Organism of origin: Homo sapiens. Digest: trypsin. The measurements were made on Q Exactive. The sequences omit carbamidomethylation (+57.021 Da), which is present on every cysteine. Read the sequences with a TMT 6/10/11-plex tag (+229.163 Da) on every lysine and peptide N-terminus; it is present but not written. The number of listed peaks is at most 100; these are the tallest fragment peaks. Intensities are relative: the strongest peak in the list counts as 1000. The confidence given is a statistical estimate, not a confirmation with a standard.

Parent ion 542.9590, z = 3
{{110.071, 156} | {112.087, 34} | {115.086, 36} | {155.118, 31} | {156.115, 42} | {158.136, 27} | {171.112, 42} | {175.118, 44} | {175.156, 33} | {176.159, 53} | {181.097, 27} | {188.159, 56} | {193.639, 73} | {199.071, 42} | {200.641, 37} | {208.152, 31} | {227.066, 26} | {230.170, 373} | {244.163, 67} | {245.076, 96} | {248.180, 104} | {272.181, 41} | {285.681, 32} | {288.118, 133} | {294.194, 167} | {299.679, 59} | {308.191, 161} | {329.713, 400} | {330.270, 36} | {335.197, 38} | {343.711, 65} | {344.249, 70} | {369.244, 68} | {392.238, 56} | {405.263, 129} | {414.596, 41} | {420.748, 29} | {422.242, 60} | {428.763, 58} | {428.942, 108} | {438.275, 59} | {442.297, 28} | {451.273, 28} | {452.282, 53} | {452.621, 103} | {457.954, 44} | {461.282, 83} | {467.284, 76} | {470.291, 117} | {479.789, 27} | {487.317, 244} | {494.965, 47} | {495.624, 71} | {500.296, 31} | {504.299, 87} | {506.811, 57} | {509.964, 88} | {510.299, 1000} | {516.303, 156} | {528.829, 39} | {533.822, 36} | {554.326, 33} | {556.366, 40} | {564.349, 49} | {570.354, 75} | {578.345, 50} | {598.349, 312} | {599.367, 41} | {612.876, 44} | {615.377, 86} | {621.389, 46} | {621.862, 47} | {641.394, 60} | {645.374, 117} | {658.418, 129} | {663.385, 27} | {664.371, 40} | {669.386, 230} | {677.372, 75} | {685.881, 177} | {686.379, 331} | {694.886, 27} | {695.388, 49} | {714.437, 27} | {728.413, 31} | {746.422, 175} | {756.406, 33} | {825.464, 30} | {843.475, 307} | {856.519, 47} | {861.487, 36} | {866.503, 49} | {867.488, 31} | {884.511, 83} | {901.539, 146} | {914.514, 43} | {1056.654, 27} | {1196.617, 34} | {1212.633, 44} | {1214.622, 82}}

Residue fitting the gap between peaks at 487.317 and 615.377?
They sit 128.060 apart, and that matches glutamine (Q) (residue mass 128.059).

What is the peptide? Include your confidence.
RTQAPTKAS[Phospho]E, 99%

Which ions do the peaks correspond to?
112.087 imm(R-NH3), 193.639 b1++, 230.170 whole tag, 244.163 b2++, 288.118 y3-H3PO4, 299.679 b3-NH3++, 308.191 b3++, 335.197 b4-NH3++, 343.711 b4++, 392.238 b5++, 422.242 y6-H3PO4++, 470.291 b2-NH3, 487.317 b2, 510.299 p-H3PO4+++, 556.366 internal PTK, 598.349 b3-NH3, 612.876 b7-NH3++, 615.377 b3, 621.389 b7++, 645.374 y4-H3PO4, 669.386 b4-NH3, 746.422 y5-H3PO4, 843.475 y6-H3PO4, 856.519 a6, 866.503 b6-H2O, 867.488 b6-NH3, 884.511 b6, 914.514 y7-H3PO4

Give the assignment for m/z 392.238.
m/z 392.238: b5++, the first 5 residues (RTQAP), charge 2+.

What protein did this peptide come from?
Large ribosomal subunit protein eL29 (RPL29, P47914), residues 150 to 159.

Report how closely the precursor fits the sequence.
Referenced to the computed m/z of 542.9587, the error is +0.5 ppm.